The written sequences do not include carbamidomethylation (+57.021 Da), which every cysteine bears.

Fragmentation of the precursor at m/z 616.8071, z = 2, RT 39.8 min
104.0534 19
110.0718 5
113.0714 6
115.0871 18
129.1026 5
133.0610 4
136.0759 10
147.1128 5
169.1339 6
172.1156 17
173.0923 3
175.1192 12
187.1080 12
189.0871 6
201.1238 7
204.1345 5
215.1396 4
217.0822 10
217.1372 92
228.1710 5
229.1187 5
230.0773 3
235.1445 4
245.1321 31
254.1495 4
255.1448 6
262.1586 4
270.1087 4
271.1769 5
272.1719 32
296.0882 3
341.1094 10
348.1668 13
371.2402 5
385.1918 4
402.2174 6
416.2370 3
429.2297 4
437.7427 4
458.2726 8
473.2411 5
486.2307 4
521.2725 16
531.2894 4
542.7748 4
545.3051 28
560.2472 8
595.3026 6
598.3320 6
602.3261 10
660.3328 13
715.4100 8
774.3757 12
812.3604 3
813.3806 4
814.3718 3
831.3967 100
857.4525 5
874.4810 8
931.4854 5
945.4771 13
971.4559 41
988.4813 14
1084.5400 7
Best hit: MLR[Deamidated]GNDSSVPR
Match probability: 0.99
Modifications: citrullination on R3; Theoretical neutral mass: 1231.5979 Da; Intensity explained: 63%; Cleavages seen: 9 of 10; From protein: Sec1 family domain-containing protein 1 (SCFD1, Q8WVM8); Protein's organism: Homo sapiens; Order not fixed by the main ion series: M1-L2
Assigned peaks: y_1 at 175.1192; y_2 at 272.1719; y_3 at 371.2402; y_4 at 458.2726; y_5 at 545.3051; y_6 at 660.3328; y_7 at 774.3757; y_8 at 831.3967; y_9 at 988.4813; b_2 at 245.1321; b_3 at 402.2174; y_2-NH3 at 255.1448; y_8-H2O at 813.3806; y_8-NH3 at 814.3718; y_9-NH3 at 971.4559; y_9-NH3++ at 486.2307; y_10-NH3 at 1084.5400; y_10-NH3++ at 542.7748; b_3-NH3 at 385.1918; a_2 at 217.1372; internal SV at 187.1080; internal ND at 230.0773; internal LR[Deamidated] at 271.1769; immonium M at 104.0534

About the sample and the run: In terms of species, the sample is from Homo sapiens. Sample details: material: saliva; clinical group: healthy; fraction: 5. The digest was prepared with trypsin. Precursors were fragmented using HCD.